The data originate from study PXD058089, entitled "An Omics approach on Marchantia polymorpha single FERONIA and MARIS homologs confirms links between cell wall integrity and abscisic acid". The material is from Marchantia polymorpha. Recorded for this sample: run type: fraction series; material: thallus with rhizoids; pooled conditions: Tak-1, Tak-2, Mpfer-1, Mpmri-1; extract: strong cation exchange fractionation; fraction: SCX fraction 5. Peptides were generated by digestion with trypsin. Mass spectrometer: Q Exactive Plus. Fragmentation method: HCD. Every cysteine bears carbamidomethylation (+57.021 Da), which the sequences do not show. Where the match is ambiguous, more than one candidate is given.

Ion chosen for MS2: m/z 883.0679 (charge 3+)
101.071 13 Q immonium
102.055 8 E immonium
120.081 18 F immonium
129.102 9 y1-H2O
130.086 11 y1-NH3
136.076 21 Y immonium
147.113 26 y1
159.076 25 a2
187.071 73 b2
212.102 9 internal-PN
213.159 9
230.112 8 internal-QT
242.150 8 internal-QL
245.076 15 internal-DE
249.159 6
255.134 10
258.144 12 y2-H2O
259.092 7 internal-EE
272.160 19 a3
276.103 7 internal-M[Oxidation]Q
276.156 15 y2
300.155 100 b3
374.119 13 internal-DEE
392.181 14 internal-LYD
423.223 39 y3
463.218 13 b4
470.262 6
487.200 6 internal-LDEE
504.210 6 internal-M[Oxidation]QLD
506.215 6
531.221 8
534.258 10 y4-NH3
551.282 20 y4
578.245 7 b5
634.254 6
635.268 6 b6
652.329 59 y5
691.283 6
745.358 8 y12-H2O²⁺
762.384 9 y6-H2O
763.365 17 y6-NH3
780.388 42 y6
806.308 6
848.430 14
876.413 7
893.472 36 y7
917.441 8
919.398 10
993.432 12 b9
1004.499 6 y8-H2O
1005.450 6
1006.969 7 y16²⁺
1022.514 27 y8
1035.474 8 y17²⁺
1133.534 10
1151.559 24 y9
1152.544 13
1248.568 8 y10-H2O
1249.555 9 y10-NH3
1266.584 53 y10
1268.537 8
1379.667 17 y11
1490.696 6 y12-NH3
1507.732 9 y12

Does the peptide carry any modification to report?
Yes, it carries oxidation on M10.

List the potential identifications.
{"DALYDGPNFM[Oxidation]QLDEELQTQFEK": "secure, 99%"}

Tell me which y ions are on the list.
y1, y2, y3, y4, y5, y6, y7, y8, y9, y10, y11, y12, y16 and y17.

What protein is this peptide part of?
Mitochondrial glycoprotein (AXG93_3040s1180, A0A176VZR4), residues 201 to 222.